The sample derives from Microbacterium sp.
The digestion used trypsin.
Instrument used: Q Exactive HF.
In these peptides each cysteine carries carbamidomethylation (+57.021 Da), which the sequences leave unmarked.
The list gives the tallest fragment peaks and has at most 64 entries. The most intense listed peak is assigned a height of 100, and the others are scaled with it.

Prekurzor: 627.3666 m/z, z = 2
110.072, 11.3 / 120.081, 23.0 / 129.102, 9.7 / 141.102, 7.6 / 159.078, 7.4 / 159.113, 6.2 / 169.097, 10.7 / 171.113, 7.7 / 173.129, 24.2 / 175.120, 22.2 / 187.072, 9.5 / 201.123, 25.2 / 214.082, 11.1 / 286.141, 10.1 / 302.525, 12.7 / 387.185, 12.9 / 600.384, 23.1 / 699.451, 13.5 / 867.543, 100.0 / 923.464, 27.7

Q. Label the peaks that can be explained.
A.
mz,ion
175.12,y1 +R
600.38,y6
699.45,y7 +V
867.54,y9 +PA
187.07,b2 +AD
286.14,b3 +V
387.19,b4 +T
159.08,a2
141.10,int(PA-CO)
169.10,int(PA)
171.11,int(AV)
173.13,int(VT-CO)
201.12,int(VT)

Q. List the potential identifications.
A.
  ADVTPAVAVAAIR (99%)

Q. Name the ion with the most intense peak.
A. The peak at m/z 867.543 is the ion y9, which here means the last 9 residues (PAVAVAAIR), charge 1+.